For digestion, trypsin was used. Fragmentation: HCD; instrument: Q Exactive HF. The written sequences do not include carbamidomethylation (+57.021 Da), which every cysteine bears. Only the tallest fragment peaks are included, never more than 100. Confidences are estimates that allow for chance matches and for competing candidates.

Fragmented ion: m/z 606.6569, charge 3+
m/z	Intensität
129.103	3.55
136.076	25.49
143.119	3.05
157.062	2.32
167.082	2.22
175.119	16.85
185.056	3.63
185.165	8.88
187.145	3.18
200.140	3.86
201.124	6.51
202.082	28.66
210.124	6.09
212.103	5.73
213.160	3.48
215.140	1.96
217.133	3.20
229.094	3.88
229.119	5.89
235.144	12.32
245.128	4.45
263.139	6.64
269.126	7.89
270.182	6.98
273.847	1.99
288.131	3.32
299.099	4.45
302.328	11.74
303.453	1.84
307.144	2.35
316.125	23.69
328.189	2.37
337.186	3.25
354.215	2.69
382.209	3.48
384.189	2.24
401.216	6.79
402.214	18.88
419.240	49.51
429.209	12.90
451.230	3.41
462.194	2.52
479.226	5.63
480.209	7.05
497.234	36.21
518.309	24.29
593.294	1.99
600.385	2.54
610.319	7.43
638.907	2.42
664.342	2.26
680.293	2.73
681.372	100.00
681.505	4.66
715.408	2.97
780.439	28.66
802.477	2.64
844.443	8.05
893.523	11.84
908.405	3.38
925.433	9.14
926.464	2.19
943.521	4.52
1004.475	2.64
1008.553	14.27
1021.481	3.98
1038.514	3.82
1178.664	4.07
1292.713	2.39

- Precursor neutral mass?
  Computed: 1816.949 Da. Method: (m/z − 1.00728) × 3.

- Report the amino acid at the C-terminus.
  R, arginine.

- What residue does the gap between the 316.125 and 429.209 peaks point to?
  Taking the difference yields 113.084, in agreement with leucine or isoleucine (L/I), residue mass 113.084.

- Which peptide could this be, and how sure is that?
  #1 SNNLPNGLDLVYVPFR (99%)

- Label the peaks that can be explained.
  136.076: imm Y | 175.119: y1 | 185.056: b2-NH3 | 185.165: internal-LV-CO | 201.124: internal-LD-CO | 202.082: b2 | 210.124: y3 2+ | 212.103: internal-PN | 213.160: internal-LV | 217.133: internal-PF-CO | 229.094: internal-NN | 229.119: internal-LD | 235.144: internal-VY-CO | 245.128: internal-PF | 263.139: internal-VY | 269.126: internal-PNG | 288.131: a3 | 299.099: b3-NH3 | 316.125: b3 | 328.189: internal-DLV | 382.209: y6-NH3 2+ | 401.216: a4 | 402.214: y3-NH3 | 419.240: y3 | 429.209: b4 | 497.234: internal-PNGLD | 518.309: y4 | 610.319: internal-PNGLDL | 664.342: y5-NH3 | 680.293: b7-NH3 | 681.372: y5 | 780.439: y6 | 893.523: y7 | 908.405: b9-NH3 | 925.433: b9 | 1008.553: y8 | 1038.514: b10 | 1178.664: y10

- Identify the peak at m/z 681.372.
  That's y5 at m/z 681.372, in other words the last 5 residues (YVPFR), charge 1+.

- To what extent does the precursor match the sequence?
  The theoretical value, m/z 606.6563, yields a relative error of +0.9 ppm.